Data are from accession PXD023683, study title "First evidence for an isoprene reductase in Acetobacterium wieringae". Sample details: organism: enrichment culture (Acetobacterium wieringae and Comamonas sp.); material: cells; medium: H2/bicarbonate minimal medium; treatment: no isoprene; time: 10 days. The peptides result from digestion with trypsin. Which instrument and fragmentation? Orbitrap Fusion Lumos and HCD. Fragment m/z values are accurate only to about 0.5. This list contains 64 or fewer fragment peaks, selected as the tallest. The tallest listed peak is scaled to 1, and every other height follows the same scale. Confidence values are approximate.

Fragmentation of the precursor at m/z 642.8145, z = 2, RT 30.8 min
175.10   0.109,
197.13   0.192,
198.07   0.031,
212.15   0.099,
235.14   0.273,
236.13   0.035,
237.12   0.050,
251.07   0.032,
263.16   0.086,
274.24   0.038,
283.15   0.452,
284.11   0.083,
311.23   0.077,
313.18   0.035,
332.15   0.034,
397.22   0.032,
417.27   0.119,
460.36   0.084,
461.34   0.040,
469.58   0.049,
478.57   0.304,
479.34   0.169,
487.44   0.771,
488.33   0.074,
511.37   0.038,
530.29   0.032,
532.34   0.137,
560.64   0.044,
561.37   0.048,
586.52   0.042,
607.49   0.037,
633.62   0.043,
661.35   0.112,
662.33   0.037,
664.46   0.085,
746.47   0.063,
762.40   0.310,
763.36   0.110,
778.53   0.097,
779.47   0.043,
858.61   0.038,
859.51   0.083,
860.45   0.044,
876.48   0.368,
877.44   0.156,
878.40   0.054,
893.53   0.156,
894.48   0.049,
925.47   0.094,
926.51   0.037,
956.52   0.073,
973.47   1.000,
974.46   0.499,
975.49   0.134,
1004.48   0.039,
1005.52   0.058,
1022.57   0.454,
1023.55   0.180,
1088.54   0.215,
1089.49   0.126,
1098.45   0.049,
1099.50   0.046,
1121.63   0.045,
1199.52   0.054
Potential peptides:
  YVEDNGFSVVR [99%]
PTMs: none
Molecular formula: C57H85N15O19
Error: -0.1 ppm
Share of listed intensity explained: 29%
Cleavages seen: 9 of 10
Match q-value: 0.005
Fragment assignments: 1022.57 is y9; 876.48 is y8-NH3; 235.14 is a2; 1023.55 is y9 M+1; 893.53 is y8; 877.44 is y8-NH3 M+1; 661.35 is b6-NH3; 175.10 is y1; 778.53 is y7; 263.16 is b2; 664.46 is y6; 460.36 is y4; 1005.52 is y9-NH3; 561.37 is y10++; 1121.63 is y10; 779.47 is y7 M+1; 1004.48 is y9-H2O; 274.24 is y2; 607.49 is y5; 662.33 is b6-NH3 M+1